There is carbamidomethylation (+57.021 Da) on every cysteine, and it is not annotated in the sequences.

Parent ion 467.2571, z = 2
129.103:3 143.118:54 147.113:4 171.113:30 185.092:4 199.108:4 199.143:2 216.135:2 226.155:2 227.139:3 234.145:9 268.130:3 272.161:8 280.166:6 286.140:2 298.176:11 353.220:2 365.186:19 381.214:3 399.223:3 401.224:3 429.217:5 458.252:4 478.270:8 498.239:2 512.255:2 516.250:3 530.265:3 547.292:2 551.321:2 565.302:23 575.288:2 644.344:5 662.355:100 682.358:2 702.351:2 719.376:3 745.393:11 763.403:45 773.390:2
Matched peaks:
y1: 147.113
y2: 234.145
y3: 365.186
y4: 478.270
y5: 565.302
y6: 662.355
y7: 763.403
b2: 171.113
b3: 272.161
y1-H2O: 129.103
y2-H2O: 216.135
y5-H2O: 547.292
y6-H2O: 644.344
y7-H2O: 745.393
b6-H2O: 551.321
b7-H2O: 682.358
a2: 143.118
precursor-H2O^2: 458.252
internal-PS: 185.092
internal-TP: 199.108
internal-TPS-H2O: 268.130
internal-PSI-H2O: 280.166
internal-TPS: 286.140
internal-PSI: 298.176
internal-ITPS: 399.223
internal-PSIM: 429.217
internal-PSIMS: 516.250
Possible peptides:
1) GITPSIMSK (near certain)
Calculated monoisotopic mass: 932.5001 Da; Cleavages seen: 7 of 8; Order taken from the database: G1-I2

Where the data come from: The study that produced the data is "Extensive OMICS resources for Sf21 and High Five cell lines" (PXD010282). The study's record names Spodoptera frugiperda and Trichoplusia ni. Sample conditions: strain: High Five; material: cells; extract: tryptic peptides, high pH reversed-phase prefractionated; method: MaxQuant Andromeda peak list, HCD FTMS. The protein sample was treated with trypsin for digestion. Peaks come from MaxQuant's processed lists, in which most multiply charged fragments are given as 1+.